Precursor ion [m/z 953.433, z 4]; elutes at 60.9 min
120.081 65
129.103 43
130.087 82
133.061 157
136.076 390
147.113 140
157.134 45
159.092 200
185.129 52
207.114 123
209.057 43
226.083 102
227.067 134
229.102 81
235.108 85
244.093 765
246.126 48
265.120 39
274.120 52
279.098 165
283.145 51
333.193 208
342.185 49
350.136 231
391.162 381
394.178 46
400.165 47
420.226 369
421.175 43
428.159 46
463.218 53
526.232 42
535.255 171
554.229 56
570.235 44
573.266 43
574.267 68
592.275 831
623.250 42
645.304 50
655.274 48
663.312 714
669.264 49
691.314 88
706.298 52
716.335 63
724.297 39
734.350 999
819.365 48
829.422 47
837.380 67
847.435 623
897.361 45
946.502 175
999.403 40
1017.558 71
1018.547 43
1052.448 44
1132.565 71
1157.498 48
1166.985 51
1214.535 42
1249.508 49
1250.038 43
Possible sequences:
  DQFYTSLSYSGWGGSSGHDAPMIAYDAVLAAGDSWK (confidence 90%)
Modifications: none
Formula: C171H240N42O56S
Theoretical neutral mass: 3809.6944 Da
Intensity explained: 89%
Bond coverage: 15 of 35
Source protein: ADP-ribosylhydrolase ARH1 (ADPRH, P54922)
Fragment ions: 120.081 -> F immonium, 129.103 -> y1-H2O, 130.087 -> y1-NH3, 136.076 -> Y immonium, 147.113 -> y1, 157.134 -> internal IA-CO, 159.092 -> W immonium, 185.129 -> internal IA, 207.114 -> internal AY-CO, 226.083 -> b2-H2O, 227.067 -> b2-NH3, 229.102 -> internal PM, 235.108 -> internal AY, 244.093 -> b2, 246.126 -> internal SW-CO, 265.120 -> internal YT, 274.120 -> internal SW, 279.098 -> internal YD, 333.193 -> y2, 342.185 -> internal PMI, 350.136 -> internal AYD, 391.162 -> b3, 420.226 -> y3, 421.175 -> internal AYDA, 463.218 -> internal IAYD, 526.232 -> a4, 535.255 -> y4, 554.229 -> b4, 574.267 -> y5-H2O, 592.275 -> y5, 645.304 -> y6-H2O, 655.274 -> b5, 663.312 -> y6, 691.314 -> internal PMIAYD, 716.335 -> y7-H2O, 724.297 -> b6-H2O, 734.350 -> y7, 829.422 -> y8-H2O, 837.380 -> b7-H2O, 847.435 -> y8, 946.502 -> y9, 1052.448 -> b20++, 1132.565 -> y11, 1250.038 -> b24-NH3++

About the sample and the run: Species sampled: Homo sapiens. The protein sample was treated with trypsin for digestion. Fragmented by HCD.